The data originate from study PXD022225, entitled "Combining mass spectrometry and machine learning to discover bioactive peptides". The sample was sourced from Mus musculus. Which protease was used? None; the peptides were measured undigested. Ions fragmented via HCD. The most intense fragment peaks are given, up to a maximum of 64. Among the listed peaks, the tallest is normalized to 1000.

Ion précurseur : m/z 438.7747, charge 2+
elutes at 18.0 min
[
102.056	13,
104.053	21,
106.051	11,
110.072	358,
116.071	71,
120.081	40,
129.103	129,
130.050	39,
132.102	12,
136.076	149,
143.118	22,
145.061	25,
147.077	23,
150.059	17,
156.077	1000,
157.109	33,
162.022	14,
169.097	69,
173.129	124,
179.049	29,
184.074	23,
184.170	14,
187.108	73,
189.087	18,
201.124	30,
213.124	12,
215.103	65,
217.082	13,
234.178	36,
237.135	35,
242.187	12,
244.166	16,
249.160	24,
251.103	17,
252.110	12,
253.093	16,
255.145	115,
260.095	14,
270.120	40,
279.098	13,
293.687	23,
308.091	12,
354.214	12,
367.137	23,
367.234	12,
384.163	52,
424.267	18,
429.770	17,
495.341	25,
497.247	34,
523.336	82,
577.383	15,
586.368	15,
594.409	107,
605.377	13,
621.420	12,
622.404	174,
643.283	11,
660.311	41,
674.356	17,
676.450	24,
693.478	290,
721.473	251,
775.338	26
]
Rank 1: RPGLVVVH (95%)
Elemental formula: C40H69N13O9
Calculated mass: 875.5341 Da
Mass error: +0.8 ppm
Cleavages seen: 4 of 7
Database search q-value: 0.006
Neutral mass: 875.535 Da
Annotated peaks: 110.07: Imm-H | 156.08: y1 | 237.14: b2-NH3 | 255.15: y2 | 354.21: y3 | 367.23: internal PGLV | 424.27: b4 | 429.77: prec-H2O 2+ | 495.34: a5 | 523.34: b5 | 594.41: a6 | 605.38: b6-NH3 | 622.40: b6 | 693.48: a7 | 721.47: b7